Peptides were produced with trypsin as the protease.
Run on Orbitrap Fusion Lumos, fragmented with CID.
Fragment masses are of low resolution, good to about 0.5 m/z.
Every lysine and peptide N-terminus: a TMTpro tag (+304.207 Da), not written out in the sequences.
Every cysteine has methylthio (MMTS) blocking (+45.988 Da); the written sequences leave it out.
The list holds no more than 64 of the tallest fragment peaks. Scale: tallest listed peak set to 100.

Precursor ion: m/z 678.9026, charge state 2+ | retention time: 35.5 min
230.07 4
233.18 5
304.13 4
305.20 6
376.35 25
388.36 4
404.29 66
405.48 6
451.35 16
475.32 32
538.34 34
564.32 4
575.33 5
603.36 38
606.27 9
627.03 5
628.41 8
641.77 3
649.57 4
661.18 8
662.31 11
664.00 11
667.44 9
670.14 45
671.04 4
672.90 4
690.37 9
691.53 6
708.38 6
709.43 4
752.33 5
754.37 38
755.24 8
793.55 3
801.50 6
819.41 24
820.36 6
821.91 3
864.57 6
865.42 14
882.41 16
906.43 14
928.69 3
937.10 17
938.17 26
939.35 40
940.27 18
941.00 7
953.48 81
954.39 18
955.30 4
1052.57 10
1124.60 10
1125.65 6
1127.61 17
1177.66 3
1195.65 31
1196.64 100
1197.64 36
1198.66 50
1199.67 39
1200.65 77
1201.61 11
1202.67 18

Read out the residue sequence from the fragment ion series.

Converting the precursor at m/z 678.9026 (2+) to neutral mass gives 1355.791 Da.

The y series is read from the C-terminus and starts from water plus a proton (19.018):
y1 451.35: +432.33 = K(+304.21)
y2 538.34: +86.99 = S
y3 667.44: +129.10 = E
y4 754.37: +86.93 = S
y5 882.41: +128.04 = Q
y6 953.48: +71.07 = A
What remains between the final y ion and the whole peptide (MH+)? 403.32 = V with the terminal +304.21

From a start of one proton (1.007), the b ions read from the N-terminal end:
b1 404.29: +403.28 = V with the terminal +304.21
b2 475.32: +71.03 = A
b3 603.36: +128.04 = Q
b4 690.37: +87.01 = S
b5 819.41: +129.04 = E
b6 906.43: +87.02 = S
Gap between the last b ion and the whole peptide (MH+, less water): 432.36 = K(+304.21)

The match is the peptide VAQSESK. Its calculated mass is 1355.791 Da.

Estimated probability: 0.99
Peaks accounted for: 376.35 [a1]; 404.29 [b1]; 405.48 [b1 13C]; 451.35 [y1]; 475.32 [b2]; 538.34 [y2]; 575.33 [a3]; 603.36 [b3]; 667.44 [y3]; 670.14 [p-H2O++]; 690.37 [b4]; 754.37 [y4]; 755.24 [y4 13C]; 801.50 [b5-H2O]; 819.41 [b5]; 820.36 [b5 13C]; 864.57 [y5-H2O]; 865.42 [y5-NH3]; 882.41 [y5]; 906.43 [b6]; 953.48 [y6]; 954.39 [y6 13C]